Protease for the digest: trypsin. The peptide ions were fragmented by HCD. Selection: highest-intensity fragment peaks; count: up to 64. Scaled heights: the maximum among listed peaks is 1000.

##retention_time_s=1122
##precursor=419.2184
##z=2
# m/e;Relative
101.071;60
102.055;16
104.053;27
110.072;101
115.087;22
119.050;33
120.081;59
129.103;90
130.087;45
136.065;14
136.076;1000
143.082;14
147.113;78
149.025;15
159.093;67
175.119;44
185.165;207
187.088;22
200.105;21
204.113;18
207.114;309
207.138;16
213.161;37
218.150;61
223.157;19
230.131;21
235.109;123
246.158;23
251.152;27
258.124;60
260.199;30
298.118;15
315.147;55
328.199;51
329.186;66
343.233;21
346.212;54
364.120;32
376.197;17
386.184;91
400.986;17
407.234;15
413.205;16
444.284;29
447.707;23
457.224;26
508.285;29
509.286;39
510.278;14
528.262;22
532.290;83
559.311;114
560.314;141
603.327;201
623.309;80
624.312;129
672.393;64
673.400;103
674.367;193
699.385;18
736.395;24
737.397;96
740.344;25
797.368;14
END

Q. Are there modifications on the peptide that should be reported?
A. No, none.

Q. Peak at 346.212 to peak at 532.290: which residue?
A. The gap equals 186.078 and corresponds to tryptophan (W), which has a residue mass of 186.079.

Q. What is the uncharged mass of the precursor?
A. 836.422 Da, which is the difference m/z − 1.00728 multiplied by 2.

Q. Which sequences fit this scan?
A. YAAWQAK
Posterior probability: 0.99

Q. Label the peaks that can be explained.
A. {"imm. Y": 136.076, "a2": 207.114, "y5": 603.327, "y6": 674.367, "b2": 235.109, "internal-AWQ": 386.184, "y1-H2O": 129.103, "y4": 532.290, "y1": 147.113, "imm. W": 159.093, "y3-NH3": 329.186, "y2": 218.150, "internal-AW": 258.124, "imm. Q": 101.071, "internal-WQ": 315.147, "y3": 346.212, "y3-H2O": 328.199, "y1-NH3": 130.087, "internal-AAWQ": 457.224, "internal-AA-CO": 115.087, "internal-AW-CO": 230.131, "internal-QA": 200.105, "internal-AA": 143.082}

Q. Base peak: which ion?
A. The m/z 136.076 peak is imm. Y, meaning the immonium ion of tyrosine.

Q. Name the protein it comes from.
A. Mitochondrial import inner membrane translocase subunit TIM17 (TIM17, P39515), residues 135 to 141.

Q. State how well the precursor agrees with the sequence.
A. Expected m/z 419.2163; deviation +5.0 ppm.

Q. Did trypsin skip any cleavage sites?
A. There are none.